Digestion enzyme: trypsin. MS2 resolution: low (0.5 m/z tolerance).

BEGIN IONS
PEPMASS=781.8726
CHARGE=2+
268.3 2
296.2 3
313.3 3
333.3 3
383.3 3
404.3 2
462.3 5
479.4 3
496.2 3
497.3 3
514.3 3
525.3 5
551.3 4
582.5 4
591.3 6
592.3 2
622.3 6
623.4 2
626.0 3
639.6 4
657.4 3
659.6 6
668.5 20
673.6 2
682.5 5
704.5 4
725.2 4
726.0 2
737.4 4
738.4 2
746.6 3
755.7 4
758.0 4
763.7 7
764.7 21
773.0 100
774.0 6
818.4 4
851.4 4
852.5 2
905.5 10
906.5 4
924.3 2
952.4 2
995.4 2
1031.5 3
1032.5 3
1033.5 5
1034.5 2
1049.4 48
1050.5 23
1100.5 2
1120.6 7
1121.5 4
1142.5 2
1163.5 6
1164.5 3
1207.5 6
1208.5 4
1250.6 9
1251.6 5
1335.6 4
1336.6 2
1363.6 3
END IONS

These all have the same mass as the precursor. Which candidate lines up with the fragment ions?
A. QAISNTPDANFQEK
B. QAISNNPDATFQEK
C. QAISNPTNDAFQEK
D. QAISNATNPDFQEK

C

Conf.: confident
Peak annotations: 404.3 (y3+), 551.3 (y4+), 622.3 (y5+), 737.4 (y6+), 851.4 (y7+), 952.4 (y8+), 1049.4 (y9+), 525.3 (y9++), 1163.5 (y10+), 1250.6 (y11+), 626.0 (y11++), 1363.6 (y12+), 682.5 (y12++), 313.3 (b3+), 514.3 (b5+), 1031.5 (y9-H2O+), 1032.5 (y9-NH3+), 296.2 (b3-NH3+), 383.3 (b4-NH3+), 496.2 (b5-H2O+), 995.4 (b10-NH3+), 1142.5 (b11-NH3+), 773.0 (p-H2O++), 623.4 (y5+ iso1), 738.4 (y6+ iso1), 852.5 (y7+ iso1), 1050.5 (y9+ iso1), 1164.5 (y10+ iso1), 1251.6 (y11+ iso1)